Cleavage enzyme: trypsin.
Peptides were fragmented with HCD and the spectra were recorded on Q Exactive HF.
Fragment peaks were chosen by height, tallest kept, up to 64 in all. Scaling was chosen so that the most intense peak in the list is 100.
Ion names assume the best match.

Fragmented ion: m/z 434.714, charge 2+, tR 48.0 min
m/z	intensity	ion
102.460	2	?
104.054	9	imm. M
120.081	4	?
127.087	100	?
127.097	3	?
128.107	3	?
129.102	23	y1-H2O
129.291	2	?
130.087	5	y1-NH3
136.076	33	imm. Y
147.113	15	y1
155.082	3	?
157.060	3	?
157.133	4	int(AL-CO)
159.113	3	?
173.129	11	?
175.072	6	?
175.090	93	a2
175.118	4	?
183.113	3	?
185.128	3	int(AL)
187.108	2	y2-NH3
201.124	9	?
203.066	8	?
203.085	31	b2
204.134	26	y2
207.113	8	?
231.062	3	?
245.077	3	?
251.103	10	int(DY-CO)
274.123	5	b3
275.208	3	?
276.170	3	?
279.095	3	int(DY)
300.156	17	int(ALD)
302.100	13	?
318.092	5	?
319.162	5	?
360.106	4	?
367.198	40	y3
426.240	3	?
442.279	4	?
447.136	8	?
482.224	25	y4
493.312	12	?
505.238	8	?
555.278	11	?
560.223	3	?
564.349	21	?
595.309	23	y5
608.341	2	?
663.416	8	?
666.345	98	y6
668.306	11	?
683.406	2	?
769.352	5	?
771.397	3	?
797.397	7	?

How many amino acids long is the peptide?
Number of residues: 8.

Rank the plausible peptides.
AMALDYGK
Conf.: very high

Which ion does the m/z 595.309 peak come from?
m/z 595.309 is labelled y5, which refers to the last 5 residues (LDYGK), charge 1+.

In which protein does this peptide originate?
Short-chain dehydrogenase (BSQ49_10045, A0A3Q8CAG1, Liquorilactobacillus hordei), residues 166 to 173.